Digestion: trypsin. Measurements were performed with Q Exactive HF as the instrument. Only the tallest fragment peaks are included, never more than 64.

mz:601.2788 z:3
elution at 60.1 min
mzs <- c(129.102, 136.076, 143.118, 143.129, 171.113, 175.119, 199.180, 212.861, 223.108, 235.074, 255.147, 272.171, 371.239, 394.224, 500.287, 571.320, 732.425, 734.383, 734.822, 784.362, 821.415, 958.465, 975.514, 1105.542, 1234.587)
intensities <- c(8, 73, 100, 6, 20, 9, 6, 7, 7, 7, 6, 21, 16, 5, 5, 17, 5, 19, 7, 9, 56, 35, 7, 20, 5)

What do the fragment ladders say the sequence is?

A precursor at m/z 601.2788 with charge 3+ means a neutral mass of 1800.815 Da.

y ladder, starting at 19.018 for water plus a proton, read from the C-terminus:
y1 175.119: +156.101 = R
y2 272.171: +97.052 = P
y3 371.239: +99.068 = V
y4 500.287: +129.048 = E
y5 571.320: +71.033 = A
y6 734.383: +163.063 = Y
y7 821.415: +87.032 = S
y8 958.465: +137.050 = H
y9 1105.542: +147.077 = F
y10 1234.587: +129.045 = E
Remainder from the last y ion to MH+: 567.23 = a stretch of undetermined residues

Reading, N- to C-terminus: [gap 567.23]EFHSYAEVPR (unresolved stretches are given as masses).

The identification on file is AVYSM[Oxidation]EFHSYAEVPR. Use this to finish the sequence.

AVYSM[Oxidation] weighs 567.236, for the gap of 567.23.
Peptide mass: 1800.814 Da (calculated).

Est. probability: 0.99
Matched peaks: Y immonium (136.076), a2 (143.118), b2 (171.113), y1 (175.119), int SM[Oxidation] (235.074), y2-NH3 (255.147), y2 (272.171), y3 (371.239), y4 (500.287), y5 (571.320), y6 (734.383), y12²⁺ (734.822), y7 (821.415), y8 (958.465), y9 (1105.542), y10 (1234.587)